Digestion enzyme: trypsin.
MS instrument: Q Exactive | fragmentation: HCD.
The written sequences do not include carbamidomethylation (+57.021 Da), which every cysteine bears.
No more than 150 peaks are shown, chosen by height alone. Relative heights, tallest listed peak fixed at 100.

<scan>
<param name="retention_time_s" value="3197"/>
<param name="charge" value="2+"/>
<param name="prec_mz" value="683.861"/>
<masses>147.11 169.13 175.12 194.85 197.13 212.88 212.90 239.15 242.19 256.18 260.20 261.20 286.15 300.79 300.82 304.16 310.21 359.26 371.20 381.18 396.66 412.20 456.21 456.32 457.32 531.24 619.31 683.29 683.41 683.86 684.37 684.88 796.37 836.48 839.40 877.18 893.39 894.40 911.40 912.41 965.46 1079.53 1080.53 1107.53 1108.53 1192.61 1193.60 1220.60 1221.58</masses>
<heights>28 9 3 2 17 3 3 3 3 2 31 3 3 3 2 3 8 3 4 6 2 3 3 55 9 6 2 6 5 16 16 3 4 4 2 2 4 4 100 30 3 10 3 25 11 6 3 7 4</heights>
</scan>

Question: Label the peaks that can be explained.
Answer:
| m/z | ion |
|---|---|
| 147.11 | y(1) +K |
| 260.20 | y(2) +I |
| 359.26 | y(3) +V |
| 456.32 | y(4) +P |
| 836.48 | y(8) |
| 256.18 | b(2) +VR |
| 371.20 | b(3) +D |
| 531.24 | b(4) +C |
| 796.37 | b(7) +PPA |
| 911.40 | b(8) +D |
| 456.21 | b(8)^2 |
| 1107.53 | b(10) +PV |
| 1220.60 | b(11) +I |
| 242.19 | y(2)-18 |
| 239.15 | b(2)-17 |
| 893.39 | b(8)-18 |
| 1079.53 | a(10) |
| 683.86 | precursor^2 |
| 169.13 | internal PV-28 |
| 197.13 | internal PV |
| 310.21 | internal PVI |
| 381.18 | internal PPAD |
| 261.20 | y(2)+i |
| 457.32 | y(4)+i |
| 684.37 | precursor^2+i |
| 894.40 | b(8)-18+i |
| 912.41 | b(8)+i |
| 1080.53 | a(10)+i |
| 1108.53 | b(10)+i |

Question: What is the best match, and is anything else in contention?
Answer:
* VRDCPPADPVIK (99%)

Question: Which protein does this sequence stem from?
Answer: Glutathione S-transferase theta-1 (Gstt1, Q01579), residues 217 to 228.

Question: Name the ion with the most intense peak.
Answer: Assignment for m/z 911.40: b(8), i.e. the first 8 residues (VRDCPPAD), charge 1+.

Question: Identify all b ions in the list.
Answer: b2, b3, b4, b7, b8, b10 and b11.